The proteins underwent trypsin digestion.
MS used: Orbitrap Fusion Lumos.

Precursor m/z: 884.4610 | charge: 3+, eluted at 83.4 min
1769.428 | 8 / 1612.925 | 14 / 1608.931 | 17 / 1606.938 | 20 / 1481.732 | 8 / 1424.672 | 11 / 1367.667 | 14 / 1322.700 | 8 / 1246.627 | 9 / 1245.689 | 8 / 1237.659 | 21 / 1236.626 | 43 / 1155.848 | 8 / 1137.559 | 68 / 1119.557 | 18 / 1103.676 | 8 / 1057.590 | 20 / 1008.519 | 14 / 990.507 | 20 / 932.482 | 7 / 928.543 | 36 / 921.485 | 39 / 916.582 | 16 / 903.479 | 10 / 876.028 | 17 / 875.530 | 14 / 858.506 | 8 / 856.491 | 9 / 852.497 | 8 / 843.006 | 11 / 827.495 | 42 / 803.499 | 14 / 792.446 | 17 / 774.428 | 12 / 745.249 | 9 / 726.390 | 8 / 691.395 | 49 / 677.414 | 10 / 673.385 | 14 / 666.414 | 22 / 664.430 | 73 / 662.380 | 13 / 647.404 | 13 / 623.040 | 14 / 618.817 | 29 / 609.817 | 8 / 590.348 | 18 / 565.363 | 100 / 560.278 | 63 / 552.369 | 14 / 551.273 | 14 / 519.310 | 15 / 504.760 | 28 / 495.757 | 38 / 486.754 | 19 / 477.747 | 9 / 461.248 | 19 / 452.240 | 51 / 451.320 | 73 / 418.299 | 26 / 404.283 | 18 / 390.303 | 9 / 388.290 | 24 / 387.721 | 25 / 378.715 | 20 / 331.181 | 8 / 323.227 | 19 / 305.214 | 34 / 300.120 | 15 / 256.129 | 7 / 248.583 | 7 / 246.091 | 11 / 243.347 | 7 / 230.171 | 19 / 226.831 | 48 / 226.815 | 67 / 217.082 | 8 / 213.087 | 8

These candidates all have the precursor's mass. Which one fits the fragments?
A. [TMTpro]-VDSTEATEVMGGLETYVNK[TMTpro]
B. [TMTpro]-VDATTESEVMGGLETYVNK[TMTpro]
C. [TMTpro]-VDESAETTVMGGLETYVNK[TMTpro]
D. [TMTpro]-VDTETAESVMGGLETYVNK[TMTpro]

Answer: B, [TMTpro]-VDATTESEVMGGLETYVNK[TMTpro].

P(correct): 99%
Assignments:
565.363  y2
664.430  y3
451.320  y1
1137.559  b8
691.395  b4
1236.626  b9
827.495  y4
921.485  b6
928.543  y5
305.214  tag ion
990.507  b7-H2O
1057.590  y6
590.348  b3
1119.557  b8-H2O
404.283  b1
792.446  b5
519.310  b2
673.385  b4-H2O
1367.667  b10
1008.519  b7
647.404  y3-NH3
774.428  b5-H2O
246.091  MGG internal
903.479  b6-H2O
217.082  ES internal